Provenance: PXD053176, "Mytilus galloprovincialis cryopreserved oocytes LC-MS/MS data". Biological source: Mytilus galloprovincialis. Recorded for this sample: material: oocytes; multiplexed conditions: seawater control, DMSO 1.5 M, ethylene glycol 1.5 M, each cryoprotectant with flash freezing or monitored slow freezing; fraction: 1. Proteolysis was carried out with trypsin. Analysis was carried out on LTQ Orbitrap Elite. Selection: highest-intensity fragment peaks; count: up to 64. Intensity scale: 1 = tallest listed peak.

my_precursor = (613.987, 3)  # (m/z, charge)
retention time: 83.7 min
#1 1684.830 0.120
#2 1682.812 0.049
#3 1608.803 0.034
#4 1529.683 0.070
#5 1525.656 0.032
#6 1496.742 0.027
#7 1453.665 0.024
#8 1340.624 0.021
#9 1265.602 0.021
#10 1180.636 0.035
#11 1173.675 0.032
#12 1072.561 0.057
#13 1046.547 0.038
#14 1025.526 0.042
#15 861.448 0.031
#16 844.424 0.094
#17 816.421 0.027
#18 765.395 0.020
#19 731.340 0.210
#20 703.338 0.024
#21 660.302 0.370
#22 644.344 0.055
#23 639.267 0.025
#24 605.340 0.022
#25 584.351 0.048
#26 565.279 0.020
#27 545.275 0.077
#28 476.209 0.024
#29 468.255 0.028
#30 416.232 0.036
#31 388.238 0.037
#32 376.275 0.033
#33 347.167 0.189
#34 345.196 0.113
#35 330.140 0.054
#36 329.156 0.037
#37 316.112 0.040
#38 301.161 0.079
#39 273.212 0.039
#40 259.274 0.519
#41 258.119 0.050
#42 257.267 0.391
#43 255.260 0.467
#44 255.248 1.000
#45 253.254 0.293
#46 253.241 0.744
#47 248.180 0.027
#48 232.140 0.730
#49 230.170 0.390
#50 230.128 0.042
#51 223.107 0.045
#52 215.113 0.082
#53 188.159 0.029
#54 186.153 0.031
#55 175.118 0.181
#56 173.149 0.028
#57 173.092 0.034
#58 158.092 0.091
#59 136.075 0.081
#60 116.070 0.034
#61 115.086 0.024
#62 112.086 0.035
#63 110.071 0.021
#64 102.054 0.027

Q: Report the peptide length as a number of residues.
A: Peptide length = 12 residues.

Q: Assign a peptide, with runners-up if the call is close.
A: (tmt)-DAEDAIK(tmt)YEN(deam)GR
How sure: very high
Close rivals: none close

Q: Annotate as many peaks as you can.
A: 102.05: immonium E, 112.09: immonium R-NH3, 136.08: immonium Y, 158.09: y1-NH3+, 175.12: y1+, 215.11: y2-NH3+, 230.17: whole tag, 232.14: y2+, 316.11: int AED, 329.16: y3-H2O+, 330.14: y3-NH3+, 345.20: b1+, 347.17: y3+, 388.24: a2+, 416.23: b2+, 476.21: y4+, 545.28: b3+, 639.27: y5+, 660.30: b4+, 731.34: b5+, 765.40: int K(tmt)YEN(deam), 844.42: b6+, 1608.80: b10+

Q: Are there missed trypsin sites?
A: Total missed: 1 (after K7).